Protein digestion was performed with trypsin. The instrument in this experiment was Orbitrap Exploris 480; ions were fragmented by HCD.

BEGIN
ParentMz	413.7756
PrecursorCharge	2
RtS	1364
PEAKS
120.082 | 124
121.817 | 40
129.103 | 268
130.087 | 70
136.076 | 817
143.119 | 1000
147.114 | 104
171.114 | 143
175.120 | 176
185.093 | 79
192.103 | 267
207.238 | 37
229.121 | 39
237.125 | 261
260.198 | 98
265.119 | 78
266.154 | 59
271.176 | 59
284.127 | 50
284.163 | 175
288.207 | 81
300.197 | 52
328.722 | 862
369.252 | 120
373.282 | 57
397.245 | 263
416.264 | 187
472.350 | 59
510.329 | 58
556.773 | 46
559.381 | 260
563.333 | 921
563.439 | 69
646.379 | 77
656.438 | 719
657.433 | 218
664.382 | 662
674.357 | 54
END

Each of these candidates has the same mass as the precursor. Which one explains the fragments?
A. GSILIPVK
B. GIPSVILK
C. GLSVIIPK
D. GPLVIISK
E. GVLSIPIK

Option B.

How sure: 99%
Assignments:
147.114,y1
260.198,y2
373.282,y3
472.350,y4
559.381,y5
656.438,y6
328.722,y6²⁺
171.114,b2
129.103,y1-H2O
130.087,y1-NH3
143.119,a2
284.163,internal PSV
397.245,internal IPSV
510.329,internal PSVIL